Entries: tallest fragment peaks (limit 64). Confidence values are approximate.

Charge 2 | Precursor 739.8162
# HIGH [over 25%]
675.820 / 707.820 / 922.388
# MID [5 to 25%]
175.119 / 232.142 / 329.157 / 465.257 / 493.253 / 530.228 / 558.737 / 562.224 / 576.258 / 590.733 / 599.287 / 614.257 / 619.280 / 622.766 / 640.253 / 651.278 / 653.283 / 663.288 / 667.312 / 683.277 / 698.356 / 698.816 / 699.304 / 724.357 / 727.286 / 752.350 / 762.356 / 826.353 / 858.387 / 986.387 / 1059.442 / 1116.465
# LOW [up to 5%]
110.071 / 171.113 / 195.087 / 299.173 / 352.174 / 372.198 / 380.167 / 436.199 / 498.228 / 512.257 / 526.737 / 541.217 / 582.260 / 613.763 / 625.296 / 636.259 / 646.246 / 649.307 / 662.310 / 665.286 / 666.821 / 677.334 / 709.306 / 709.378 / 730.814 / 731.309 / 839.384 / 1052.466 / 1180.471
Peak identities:
175.119: y1
232.142: y2
436.199: y4
640.253: y6
727.286: y7
826.353: y8
986.387: y9
562.224: y10(2+)
1180.471: y11
590.733: y11(2+)
683.277: y13(2+)
171.113: b2
299.173: b3
493.253: b5
653.283: b6
752.350: b7
839.384: b8
372.198: y4-CH4SO
576.258: y6-CH4SO
663.288: y7-CH4SO
762.356: y8-CH4SO
922.388: y9-CH4SO
1059.442: y10-CH4SO
530.228: y10-CH4SO(2+)
1116.465: y11-CH4SO
558.737: y11-CH4SO(2+)
646.246: y12-NH3(2+)
651.278: y13-CH4SO(2+)
636.259: b6-NH3
465.257: a5
724.357: a7
707.820: p-CH4SO(2+)
730.814: p-H2O(2+)
731.309: p-NH3(2+)
380.167: internal GQGH
110.071: immonium H
Peptide: IGQGHC[Carbamidomethyl]VSGM[Oxidation]GM[Oxidation]GR (prob. 0.99)
Modifications: carbamidomethylation on C6, oxidation on M10 and oxidation on M12
Molecular formula: C56H95N21O20S3
Calculated mass: 1477.6224 Da
Precursor mass error: -3.1 ppm
Matched intensity: 66%
Species: Mus musculus
Measured neutral mass: 1477.618 Da
Stretches of unproven order: G9-M10, G11-M12

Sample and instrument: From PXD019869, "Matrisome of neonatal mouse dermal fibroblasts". Sampled organism(s): Mus musculus. The proteins were cleaved with trypsin. Which instrument? LTQ Orbitrap Velos.